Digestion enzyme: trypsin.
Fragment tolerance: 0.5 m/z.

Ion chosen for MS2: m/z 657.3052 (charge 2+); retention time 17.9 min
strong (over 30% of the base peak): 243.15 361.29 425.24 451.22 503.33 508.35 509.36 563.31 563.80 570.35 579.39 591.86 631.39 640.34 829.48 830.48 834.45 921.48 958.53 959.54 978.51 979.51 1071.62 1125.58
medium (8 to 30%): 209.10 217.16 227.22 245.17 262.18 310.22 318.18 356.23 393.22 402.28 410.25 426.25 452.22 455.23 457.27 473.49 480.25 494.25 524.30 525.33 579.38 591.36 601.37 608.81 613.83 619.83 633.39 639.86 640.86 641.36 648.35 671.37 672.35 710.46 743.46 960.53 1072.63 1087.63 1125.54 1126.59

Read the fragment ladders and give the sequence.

The precursor ion at m/z 657.3052 carries charge 2+, so its neutral mass is 1312.596 Da.

y series, reading in from the C-terminus, initial value water plus a proton (19.018):
y2 262.18: +243.16 = possibly D + K/Q, or E + N, or G + W, or R + S (order not shown)
y3 425.24: +163.06 = Y
y4 524.30: +99.06 = V
y5 671.37: +147.07 = F
y6 834.45: +163.08 = Y
y7 921.48: +87.03 = S
y8 978.51: +57.03 = G
y9 1125.58: +147.07 = F
From the last y ion up to MH+: 188.02 = possibly G + M, or S + T (order not shown)

b ladder as read from the N-terminus, with a proton (1.007) as the base:
b 393.22: +392.21 = a stretch of undetermined residues
b 480.25: +87.03 = S

Putting the steps together: [188.02]FGSYFVY[243.16]. This is not a full sequence.

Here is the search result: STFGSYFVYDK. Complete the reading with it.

Gap 188.02 -> ST (188.080)
Gap 243.16 -> DK (243.122)
The peptide's calculated mass is 1312.598 Da.

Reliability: very high
Explained peaks: y_2-NH3+ = 245.17, y_2+ = 262.18, b_3-H2O+ = 318.18, b_4+ = 393.22, y_3+ = 425.24, b_5+ = 480.25, y_4+ = 524.30, y_9++ = 563.31, y_10++ = 613.83, parent-H2O++ = 648.35, y_5+ = 671.37, y_5+ isotope = 672.35, y_6+ = 834.45, y_7+ = 921.48, y_8+ = 978.51, y_9+ = 1125.58, y_9+ isotope = 1126.59